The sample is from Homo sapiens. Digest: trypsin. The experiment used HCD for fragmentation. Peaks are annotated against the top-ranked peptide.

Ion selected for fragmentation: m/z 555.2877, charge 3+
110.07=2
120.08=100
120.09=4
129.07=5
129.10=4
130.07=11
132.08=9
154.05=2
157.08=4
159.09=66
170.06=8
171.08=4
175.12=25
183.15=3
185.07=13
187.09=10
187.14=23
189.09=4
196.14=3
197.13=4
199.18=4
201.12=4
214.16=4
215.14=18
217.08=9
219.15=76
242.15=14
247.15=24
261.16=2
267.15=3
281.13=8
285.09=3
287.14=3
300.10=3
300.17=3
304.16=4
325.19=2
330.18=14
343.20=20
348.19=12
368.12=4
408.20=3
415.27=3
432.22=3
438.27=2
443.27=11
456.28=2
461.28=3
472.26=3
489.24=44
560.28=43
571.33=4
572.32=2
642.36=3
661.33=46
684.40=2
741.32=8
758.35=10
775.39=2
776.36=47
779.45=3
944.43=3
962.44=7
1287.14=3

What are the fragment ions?
120.08 imm. F, 129.07 internal AG, 159.09 imm. W, 175.12 y1, 187.14 internal TL-28, 189.09 internal DT-28, 197.13 internal TL-18, 201.12 internal VT, 214.16 internal LQ-28, 215.14 internal TL, 217.08 internal DT, 219.15 a2, 242.15 internal LQ, 247.15 b2, 287.14 y2-17, 300.17 internal IW, 304.16 y2, 325.19 internal TLQ-18, 330.18 b3-18, 343.20 internal TLQ, 348.19 b3, 432.22 y3, 443.27 b4-18, 456.28 internal TLQI, 461.28 b4, 489.24 y4, 560.28 y5, 571.33 b5-18, 572.32 b5-17, 661.33 y6, 684.40 b6-18, 758.35 y7-18, 776.36 y7, 944.43 y8-18, 962.44 y8

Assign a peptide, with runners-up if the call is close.
FVTLQIWDTAGQER (0.99)

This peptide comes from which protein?
Ras-related protein Rab-9B (RAB9B, Q9NP90), residues 55 to 68.